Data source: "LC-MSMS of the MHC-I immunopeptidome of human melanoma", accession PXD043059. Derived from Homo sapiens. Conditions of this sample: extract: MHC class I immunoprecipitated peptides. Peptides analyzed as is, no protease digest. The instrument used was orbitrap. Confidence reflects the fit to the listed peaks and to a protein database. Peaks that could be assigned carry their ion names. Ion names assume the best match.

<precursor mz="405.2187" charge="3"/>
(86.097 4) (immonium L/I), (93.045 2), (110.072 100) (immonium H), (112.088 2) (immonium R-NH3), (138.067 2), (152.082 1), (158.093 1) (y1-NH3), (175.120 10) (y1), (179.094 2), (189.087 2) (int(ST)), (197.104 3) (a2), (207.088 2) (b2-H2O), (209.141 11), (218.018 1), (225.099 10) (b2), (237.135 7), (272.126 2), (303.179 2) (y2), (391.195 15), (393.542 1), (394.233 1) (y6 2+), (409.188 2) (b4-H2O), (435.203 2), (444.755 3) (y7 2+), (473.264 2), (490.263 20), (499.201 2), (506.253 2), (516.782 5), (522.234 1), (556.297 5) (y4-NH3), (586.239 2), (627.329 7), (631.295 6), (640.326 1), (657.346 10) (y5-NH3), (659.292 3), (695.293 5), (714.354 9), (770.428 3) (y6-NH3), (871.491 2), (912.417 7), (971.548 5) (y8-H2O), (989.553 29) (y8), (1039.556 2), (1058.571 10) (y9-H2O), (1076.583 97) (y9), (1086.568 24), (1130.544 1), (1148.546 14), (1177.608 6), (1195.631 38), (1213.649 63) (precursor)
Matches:
* HSTTLTNRQR (confidence 99%)
PTMs: none
Molecular formula: C48H84N20O17
Calculated monoisotopic mass: 1212.6323 Da
Precursor error: +1.6 ppm
Intensity explained: 64%
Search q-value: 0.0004
Species: Homo sapiens
Order taken from the database: L5-R8
Further peaks fit a co-eluting peptide: HVM(+15.99)DSHVSER, charge 3, m/z 404.85; its peaks: b2 237.135, y3 391.195, y4 490.263, b4 499.201, y6 714.354